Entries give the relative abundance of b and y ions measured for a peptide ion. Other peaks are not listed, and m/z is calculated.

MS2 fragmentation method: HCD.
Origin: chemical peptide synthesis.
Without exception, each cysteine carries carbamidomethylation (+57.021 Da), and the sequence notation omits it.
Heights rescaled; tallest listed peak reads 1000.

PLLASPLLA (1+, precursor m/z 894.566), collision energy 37
(203.139 72) [y2]; (211.144 1000) [b2]; (316.223 16) [y3]; (324.228 487) [b3]; (395.265 150) [b4]
(413.276 99) [y4]; (482.297 149) [b5]; (500.308 23) [y5]; (579.350 66) [b6]; (692.434 21) [b7]
(805.518 5) [b8]

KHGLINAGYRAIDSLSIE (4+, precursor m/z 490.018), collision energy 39
(148.060 1000) [y1]; (261.145 52) [y2]; (266.161 147) [b2]; (275.179 15) [b5++]; (323.183 20) [b3]
(436.267 62) [b4]; (549.351 42) [b5]; (555.812 41) [b10++]; (583.806 19) [y10++]; (591.331 45) [b11++]
(647.873 42) [b12++]; (705.386 229) [b13++]; (748.902 222) [b14++]; (776.404 42) [y7]; (791.452 68) [b8]
(805.444 39) [b15++]

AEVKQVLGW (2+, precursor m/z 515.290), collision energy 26
(201.087 354) [b2]; (205.097 634) [y1]; (262.119 1000) [y2]; (300.155 52) [b3]; (375.203 124) [y3]
(413.245 52) [b8++]; (415.250 33) [y7++]; (428.250 39) [b4]; (474.271 51) [y4]; (556.309 68) [b5]
(655.377 331) [b6]; (730.425 223) [y6]; (768.461 650) [b7]; (825.483 393) [b8]; (829.493 396) [y7]

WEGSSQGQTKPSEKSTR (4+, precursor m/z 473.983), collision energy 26
(175.119 6) [y1]; (246.150 8) [y4++]; (316.129 164) [b2]; (345.193 12) [y9+++]; (363.199 47) [y3]
(373.151 8) [b3]; (387.879 10) [y10+++]; (402.714 97) [y7++]; (406.886 71) [y11+++]; (449.572 50) [y12+++]
(466.762 26) [y8++]; (478.583 143) [y13+++]; (491.294 17) [y4]; (507.594 96) [y14+++]; (517.285 126) [y9++]
(526.601 1000) [y15+++]; (547.215 24) [b5]; (569.615 301) [y16+++]; (581.315 40) [y10++]; (609.826 415) [y11++]
(673.855 50) [y12++]; (717.371 82) [y13++]; (760.887 19) [y14++]; (789.398 11) [y15++]; (804.421 52) [y7]

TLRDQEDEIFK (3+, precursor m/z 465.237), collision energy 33
(147.113 606) [y1]; (186.124 26) [b3++]; (204.136 8) [y3++]; (215.139 133) [b2]; (243.637 23) [b4++]
(294.181 1000) [y2]; (307.666 26) [b5++]; (326.171 6) [y5++]; (371.240 58) [b3]; (407.265 224) [y3]
(429.701 26) [b7++]; (486.267 270) [b4]; (536.308 196) [y4]; (590.286 335) [y9++]; (614.326 304) [b5]
(646.828 353) [y10++]; (651.335 306) [y5]; (743.368 63) [b6]; (780.377 84) [y6]; (858.395 165) [b7]
(987.438 106) [b8]; (1023.463 12) [y8]; (1100.522 19) [b9]

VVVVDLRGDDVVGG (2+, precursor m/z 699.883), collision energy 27
(133.061 171) [y2]; (199.144 1000) [b2]; (232.129 372) [y3]; (298.213 375) [b3]; (331.198 14) [y4]
(397.281 57) [b4]; (446.225 3) [y5]; (477.274 6) [b9++]; (512.308 30) [b5]; (534.788 453) [b10++]
(551.280 5) [y11++]; (584.322 163) [b11++]; (600.815 10) [y12++]; (618.273 6) [y7]; (625.392 4) [b6]
(633.856 22) [b12++]; (650.349 4) [y13++]; (662.367 11) [b13++]; (774.374 45) [y8]; (781.493 59) [b7]
(838.515 6) [b8]; (887.458 130) [y9]; (953.541 39) [b9]; (1002.485 205) [y10]; (1068.568 686) [b10]
(1101.553 284) [y11]; (1167.637 950) [b11]; (1200.622 414) [y12]; (1266.705 91) [b12]; (1299.690 21) [y13]

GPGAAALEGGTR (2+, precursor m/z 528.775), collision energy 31
(155.081 294) [b2]; (175.119 240) [y1]; (212.103 320) [b3]; (283.140 401) [b4]; (333.188 39) [y3]
(354.177 334) [b5]; (390.210 238) [y4]; (425.214 144) [b6]; (500.265 222) [y11++]; (519.252 330) [y5]
(538.298 56) [b7]; (632.336 472) [y6]; (667.341 56) [b8]; (703.373 775) [y7]; (774.410 1000) [y8]
(845.448 157) [y9]; (902.469 473) [y10]